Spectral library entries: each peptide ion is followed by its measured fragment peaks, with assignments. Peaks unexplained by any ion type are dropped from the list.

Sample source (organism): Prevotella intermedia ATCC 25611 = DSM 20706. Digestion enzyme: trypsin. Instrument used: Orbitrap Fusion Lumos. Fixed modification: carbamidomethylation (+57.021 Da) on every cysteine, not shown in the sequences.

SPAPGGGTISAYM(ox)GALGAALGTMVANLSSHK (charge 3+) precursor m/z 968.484
  136.075 [16] immonium Y
  157.097 [12] a2+
  185.092 [17] b2+
  205.064 [13] internal M(ox)G
  256.129 [26] b3+
  284.172 [23] y2+
  371.204 [11] y3+
  458.236 [18] y4+
  571.320 [17] y5+
  625.299 [20] b8+
  685.364 [18] y6+
  720.369 [11] b9-H2O+
  738.378 [29] b9+
  756.400 [36] y7+
  855.469 [34] y8+
  878.443 [12] b11-H2O+
  896.447 [29] b11+
  986.507 [29] y9+
  1059.512 [30] b12+
  1087.554 [23] y10+
  1126.569 [16] y11-H2O+
  1144.579 [100] y11+
  1257.661 [44] y12+
  1328.697 [29] y13+
  1334.608 [17] b15+
  1399.733 [10] y14+
  1456.761 [26] y15+
Confidence in the match: highly likely
Close rivals: PSAPGGGTISAYM(ox)GALGAALGTMVANLSSHK (less likely)